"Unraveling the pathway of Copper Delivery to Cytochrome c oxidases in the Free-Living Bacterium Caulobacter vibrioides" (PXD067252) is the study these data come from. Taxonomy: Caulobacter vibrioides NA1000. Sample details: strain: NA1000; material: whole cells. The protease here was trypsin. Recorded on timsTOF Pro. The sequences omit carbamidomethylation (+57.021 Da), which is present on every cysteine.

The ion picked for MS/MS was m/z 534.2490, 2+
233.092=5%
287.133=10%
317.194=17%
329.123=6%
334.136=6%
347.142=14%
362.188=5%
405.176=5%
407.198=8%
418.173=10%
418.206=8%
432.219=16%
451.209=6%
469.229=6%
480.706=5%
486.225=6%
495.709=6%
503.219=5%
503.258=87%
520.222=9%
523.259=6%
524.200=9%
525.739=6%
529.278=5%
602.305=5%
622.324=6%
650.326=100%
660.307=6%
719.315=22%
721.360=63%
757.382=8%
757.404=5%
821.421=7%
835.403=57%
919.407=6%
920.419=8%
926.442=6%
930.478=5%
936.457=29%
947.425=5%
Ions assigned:
ion	m/z
y_3	317.194
y_4	432.219
y_5	503.258
y_6	650.326
y_7	721.360
y_8	835.403
y_8 2+	418.206
y_9	936.457
b_2	233.092
b_3	347.142
b_4	418.173
y_5-NH3	486.225
b_3-H2O	329.123
precursor-NH3 2+	525.739
internal-TNA	287.133
internal-AFAD	405.176
Likeliest peptide: MTNAFADAAR
Match probability: 0.99
Modifications: none
Elemental formula: C44H70N14O15S
Calculated monoisotopic mass: 1066.4866 Da
Cleavages seen: 7 of 9
Protein: N-acyl-D-glucosamine 2-epimerase (CCNA_03732, A0A0H3CCZ1)
Location: 1-10
Species: Caulobacter vibrioides
Neutral mass: 1066.483 Da
Stretches of unproven order: A8-R10